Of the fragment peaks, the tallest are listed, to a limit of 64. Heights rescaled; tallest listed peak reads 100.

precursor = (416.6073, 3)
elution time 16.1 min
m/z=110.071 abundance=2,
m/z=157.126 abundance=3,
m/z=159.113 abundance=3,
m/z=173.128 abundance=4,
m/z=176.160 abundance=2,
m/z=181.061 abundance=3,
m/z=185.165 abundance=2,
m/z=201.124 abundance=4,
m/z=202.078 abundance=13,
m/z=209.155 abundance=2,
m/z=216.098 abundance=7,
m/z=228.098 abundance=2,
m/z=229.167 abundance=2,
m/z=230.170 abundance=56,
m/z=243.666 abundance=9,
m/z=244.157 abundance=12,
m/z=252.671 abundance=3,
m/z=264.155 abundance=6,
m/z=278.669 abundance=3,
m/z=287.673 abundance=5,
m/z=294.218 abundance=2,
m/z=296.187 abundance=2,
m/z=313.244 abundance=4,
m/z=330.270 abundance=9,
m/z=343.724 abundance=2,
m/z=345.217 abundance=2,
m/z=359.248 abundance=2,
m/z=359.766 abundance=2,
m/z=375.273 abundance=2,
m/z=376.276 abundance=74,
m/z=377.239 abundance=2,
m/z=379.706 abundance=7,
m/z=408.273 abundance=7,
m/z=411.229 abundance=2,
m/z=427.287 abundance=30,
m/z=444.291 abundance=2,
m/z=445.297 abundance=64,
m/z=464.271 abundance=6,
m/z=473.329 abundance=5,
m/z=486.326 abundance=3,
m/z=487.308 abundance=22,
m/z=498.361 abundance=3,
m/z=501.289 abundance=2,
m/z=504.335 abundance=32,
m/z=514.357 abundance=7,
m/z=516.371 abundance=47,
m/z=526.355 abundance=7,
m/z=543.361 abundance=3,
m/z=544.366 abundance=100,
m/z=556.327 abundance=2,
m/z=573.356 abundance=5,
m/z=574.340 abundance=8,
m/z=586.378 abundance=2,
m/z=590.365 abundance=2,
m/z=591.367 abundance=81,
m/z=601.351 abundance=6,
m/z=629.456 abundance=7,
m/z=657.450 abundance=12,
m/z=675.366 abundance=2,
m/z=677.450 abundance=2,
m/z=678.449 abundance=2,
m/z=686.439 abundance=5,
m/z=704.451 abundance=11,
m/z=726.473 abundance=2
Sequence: K(tmt)SVLSQK(tmt), probability 75%; (tmt)-KSVLSQK(tmt), probability 5%
Observed mass: 1246.800 Da
Fragment assignments under the best match: 376.276 = y1, 504.335 = y2, 252.671 = y2(2+), 591.367 = y3, 296.187 = y3(2+), 704.451 = y4, 445.297 = b2, 544.366 = b3, 657.450 = b4, 359.248 = y1-17, 486.326 = y2-18, 487.308 = y2-17, 244.157 = y2-17(2+), 573.356 = y3-18, 574.340 = y3-17, 287.673 = y3-17(2+), 686.439 = y4-18, 343.724 = y4-18(2+), 427.287 = b2-18, 526.355 = b3-18, 726.473 = b5-18, 330.270 = a1, 516.371 = a3, 629.456 = a4, 173.128 = internal LS-28, 201.124 = internal LS, 216.098 = internal SQ, 230.170 = whole tag

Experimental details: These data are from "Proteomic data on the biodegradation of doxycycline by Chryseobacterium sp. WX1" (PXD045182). Organism(s): Chryseobacterium sp. P567. Recorded for this sample: strain: WX1; material: cells; time: 24 h; medium: doxycycline degradation medium. Proteins were cut into peptides with trypsin. Acquired on Orbitrap Exploris 480 with HCD.